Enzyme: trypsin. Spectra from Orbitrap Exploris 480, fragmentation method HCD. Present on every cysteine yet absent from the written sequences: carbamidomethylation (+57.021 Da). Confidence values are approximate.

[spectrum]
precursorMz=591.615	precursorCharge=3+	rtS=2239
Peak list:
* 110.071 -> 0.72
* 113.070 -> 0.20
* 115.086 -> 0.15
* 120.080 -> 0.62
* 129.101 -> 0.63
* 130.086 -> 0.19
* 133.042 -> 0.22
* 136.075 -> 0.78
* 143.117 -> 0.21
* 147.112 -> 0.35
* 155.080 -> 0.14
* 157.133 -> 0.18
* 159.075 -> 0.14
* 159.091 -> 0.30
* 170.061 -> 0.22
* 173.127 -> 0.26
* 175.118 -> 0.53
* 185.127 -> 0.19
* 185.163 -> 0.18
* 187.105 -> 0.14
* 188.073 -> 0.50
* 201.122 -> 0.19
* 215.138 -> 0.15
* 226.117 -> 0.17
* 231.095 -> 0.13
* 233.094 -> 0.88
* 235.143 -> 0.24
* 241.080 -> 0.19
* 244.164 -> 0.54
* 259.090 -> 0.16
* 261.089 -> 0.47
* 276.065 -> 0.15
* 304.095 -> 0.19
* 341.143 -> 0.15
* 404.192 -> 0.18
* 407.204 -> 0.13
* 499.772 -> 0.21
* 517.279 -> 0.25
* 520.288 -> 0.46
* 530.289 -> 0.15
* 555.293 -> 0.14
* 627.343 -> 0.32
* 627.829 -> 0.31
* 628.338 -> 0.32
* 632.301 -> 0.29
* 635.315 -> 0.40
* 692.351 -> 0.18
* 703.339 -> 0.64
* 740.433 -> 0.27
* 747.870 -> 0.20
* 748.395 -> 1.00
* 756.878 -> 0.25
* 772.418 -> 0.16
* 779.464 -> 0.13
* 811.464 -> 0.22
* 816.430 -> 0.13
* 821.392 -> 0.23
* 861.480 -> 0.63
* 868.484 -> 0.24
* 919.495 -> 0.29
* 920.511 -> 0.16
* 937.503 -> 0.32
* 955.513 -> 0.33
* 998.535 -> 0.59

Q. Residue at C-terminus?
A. Arginine, R.

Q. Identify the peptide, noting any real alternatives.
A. MEEEGAQHIIDLTMR
Estimated probability: 0.99
Alternatives: -

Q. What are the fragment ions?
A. 175.118: y1+ | 407.204: y3+ | 520.288: y4+ | 635.315: y5+ | 748.395: y6+ | 861.480: y7+ | 998.535: y8+ | 499.772: y8++ | 627.829: y11++ | 692.351: y12++ | 756.878: y13++ | 821.392: y14++ | 261.089: b2+ | 555.293: y9-NH3++ | 747.870: y13-H2O++ | 233.094: a2+ | 110.071: Imm-H

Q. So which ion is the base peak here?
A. Identity of m/z 748.395: y6+ - the last 6 residues (IDLTMR), charge 1+.

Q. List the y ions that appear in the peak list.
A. y1, y3, y4, y5, y6, y7, y8, y11, y12, y13 and y14.

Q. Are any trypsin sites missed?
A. Missed cleavages: none.